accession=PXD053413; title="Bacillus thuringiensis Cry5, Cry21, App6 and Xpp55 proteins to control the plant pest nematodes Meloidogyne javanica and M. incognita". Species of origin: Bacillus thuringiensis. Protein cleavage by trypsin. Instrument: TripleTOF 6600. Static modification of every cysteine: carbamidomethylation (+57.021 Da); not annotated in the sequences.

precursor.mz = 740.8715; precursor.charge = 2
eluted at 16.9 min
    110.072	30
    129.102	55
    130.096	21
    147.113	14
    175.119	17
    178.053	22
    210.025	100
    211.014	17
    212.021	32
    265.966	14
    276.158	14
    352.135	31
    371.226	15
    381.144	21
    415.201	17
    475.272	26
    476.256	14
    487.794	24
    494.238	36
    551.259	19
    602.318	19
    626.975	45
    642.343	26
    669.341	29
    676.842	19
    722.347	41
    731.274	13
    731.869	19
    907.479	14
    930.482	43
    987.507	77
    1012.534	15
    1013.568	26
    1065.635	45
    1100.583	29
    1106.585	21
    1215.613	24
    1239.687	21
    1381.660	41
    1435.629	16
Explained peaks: {"y1 +R": 175.119, "y10": 930.482, "y11 +G": 987.507, "y12 +L": 1100.583, "y13 +D": 1215.613, "y14++ +H": 676.842, "b5": 494.238, "b6 +G": 551.259, "b10-H2O++": 415.201, "parent-H2O++": 731.869, "imm(H)": 110.072}
Proposed peptide: GAHDLGPAGATGAMVR
Posterior probability: 0.90
Modifications: none
Calculated monoisotopic mass: 1479.7252 Da
Share of listed intensity explained: 29%
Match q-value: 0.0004
Source protein: Probable cytosol aminopeptidase (pepA, Q6HBY2)
Residues: 467-482
Observed mass: 1479.728 Da